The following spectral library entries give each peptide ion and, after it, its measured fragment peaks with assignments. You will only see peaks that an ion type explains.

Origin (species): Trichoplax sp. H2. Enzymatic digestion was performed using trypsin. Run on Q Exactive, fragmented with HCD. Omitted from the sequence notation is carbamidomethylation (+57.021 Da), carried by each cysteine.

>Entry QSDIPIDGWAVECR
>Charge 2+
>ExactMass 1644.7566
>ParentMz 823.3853
mz|Intensity|Ion
175.118|118|y1
216.098|97|b2
313.114|364|b3-H2O
326.170|57|DIP internal
331.124|592|b3
335.146|58|y2
416.214|263|a4
426.198|85|b4-H2O
444.206|97|b4
601.781|122|y10++
634.299|94|y5
877.398|280|y7
992.415|93|y8
1202.566|1000|y10
Certainty: 99%

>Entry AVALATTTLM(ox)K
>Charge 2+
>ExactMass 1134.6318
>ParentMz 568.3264
mz|Intensity|Ion
84.081|201|Imm-K-NH3
86.097|1000|Imm-L/I
129.102|213|y1-H2O
130.086|54|y1-NH3
143.118|284|a2
147.113|163|y1
171.113|252|b2
242.149|208|b3
609.334|289|y5
710.381|48|y6
781.401|53|y7
Certainty: 90%

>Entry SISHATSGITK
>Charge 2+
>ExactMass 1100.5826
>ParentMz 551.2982
mz|Intensity|Ion
84.081|329|Imm-K-NH3
86.097|538|Imm-L/I
110.071|356|Imm-H
129.102|459|y1-H2O
130.086|309|y1-NH3
147.113|411|y1
173.128|1000|a2
201.123|116|b2
215.140|50|IT internal
225.097|239|SH internal
248.160|321|y2
407.722|389|y8++
451.239|242|y9++
606.343|92|y6
677.382|435|y7
723.336|65|b8-H2O
901.459|97|y9
Certainty: 99%